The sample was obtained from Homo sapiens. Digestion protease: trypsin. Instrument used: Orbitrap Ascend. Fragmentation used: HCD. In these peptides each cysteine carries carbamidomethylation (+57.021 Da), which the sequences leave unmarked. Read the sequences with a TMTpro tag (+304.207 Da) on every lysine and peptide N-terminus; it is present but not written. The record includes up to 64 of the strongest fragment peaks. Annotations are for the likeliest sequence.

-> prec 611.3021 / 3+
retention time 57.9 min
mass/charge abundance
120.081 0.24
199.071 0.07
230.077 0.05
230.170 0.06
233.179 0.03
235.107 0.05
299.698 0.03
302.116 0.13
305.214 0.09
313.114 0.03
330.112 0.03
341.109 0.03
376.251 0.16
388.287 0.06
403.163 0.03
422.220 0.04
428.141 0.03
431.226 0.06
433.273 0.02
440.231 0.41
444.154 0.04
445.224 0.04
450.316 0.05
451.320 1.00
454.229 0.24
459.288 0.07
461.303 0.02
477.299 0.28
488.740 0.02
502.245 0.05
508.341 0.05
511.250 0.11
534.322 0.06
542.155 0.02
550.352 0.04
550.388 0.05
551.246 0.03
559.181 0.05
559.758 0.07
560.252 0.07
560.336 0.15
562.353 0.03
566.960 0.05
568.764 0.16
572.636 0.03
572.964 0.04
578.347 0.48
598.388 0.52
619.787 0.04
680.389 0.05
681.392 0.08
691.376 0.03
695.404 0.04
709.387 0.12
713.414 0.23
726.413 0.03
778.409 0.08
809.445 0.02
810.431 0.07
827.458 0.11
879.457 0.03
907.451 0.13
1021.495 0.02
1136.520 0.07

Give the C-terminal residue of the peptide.
Lysine, written K.

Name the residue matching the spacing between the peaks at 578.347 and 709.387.
Between the peaks lies a gap of 131.040, matching methionine (M), for which the residue mass is 131.040.

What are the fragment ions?
120.081 immonium F, 230.077 ND internal, 299.698 y(2)^2, 305.214 cleaved tag, 376.251 b(1), 451.320 y(1), 459.288 b(2)-18, 477.299 b(2), 550.352 a(3), 560.336 b(3)-18, 578.347 b(3), 598.388 y(2), 681.392 a(4), 691.376 b(4)-18, 695.404 y(3)-18, 709.387 b(4), 713.414 y(3), 778.409 b(5)-98, 809.445 y(4)-18, 810.431 y(4)-17, 827.458 y(4), 907.451 b(6)-98, 1021.495 b(7)-98, 1136.520 b(8)-98

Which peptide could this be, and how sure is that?
  ATTMS[+79.9663]ENDFK | 0.90

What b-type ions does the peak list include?
b1, b2, b3 and b4.